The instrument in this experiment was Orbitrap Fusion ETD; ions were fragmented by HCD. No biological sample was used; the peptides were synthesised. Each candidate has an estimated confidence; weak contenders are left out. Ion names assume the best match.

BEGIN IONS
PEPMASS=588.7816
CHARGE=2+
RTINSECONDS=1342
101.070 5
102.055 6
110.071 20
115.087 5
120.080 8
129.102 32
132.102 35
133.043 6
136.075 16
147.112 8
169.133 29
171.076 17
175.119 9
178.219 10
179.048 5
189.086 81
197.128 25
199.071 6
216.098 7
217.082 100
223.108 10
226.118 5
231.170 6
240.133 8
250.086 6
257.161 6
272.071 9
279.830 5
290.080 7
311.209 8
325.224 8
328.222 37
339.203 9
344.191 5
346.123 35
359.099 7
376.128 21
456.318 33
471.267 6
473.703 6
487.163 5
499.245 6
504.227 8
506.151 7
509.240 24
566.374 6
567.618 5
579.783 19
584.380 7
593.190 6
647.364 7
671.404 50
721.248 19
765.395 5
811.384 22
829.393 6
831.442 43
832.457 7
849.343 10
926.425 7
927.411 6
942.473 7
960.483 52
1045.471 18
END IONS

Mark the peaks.
y1 132.102
y2 231.170
y3 328.222
y4 456.318
y5 584.380
y6 671.404
y7 831.442
y8 960.483
b2 217.082
b3 346.123
b4 506.151
b5 593.190
b6 721.248
b7 849.343
b8 2+ 473.703
b9 1045.471
y8-H2O 942.473
b2-H2O 199.071
a2 189.086
prec-H2O 2+ 579.783
PV-CO internal 169.133
PV internal 197.128
SQ internal 216.098
QK internal 257.161
EC(cam)-H2O internal 272.071
EC(cam) internal 290.080
KPV internal 325.224
SQK internal 344.191
C(cam)SQ internal 376.128
C(cam)SQK internal 504.227
Imm-Q 101.070
Imm-E 102.055
Imm-C(cam) 133.043
y7 isotope 832.457

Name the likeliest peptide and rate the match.
#1 SEEC(cam)SQKPVL [secure]

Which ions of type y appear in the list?
y1, y2, y3, y4, y5, y6, y7 and y8.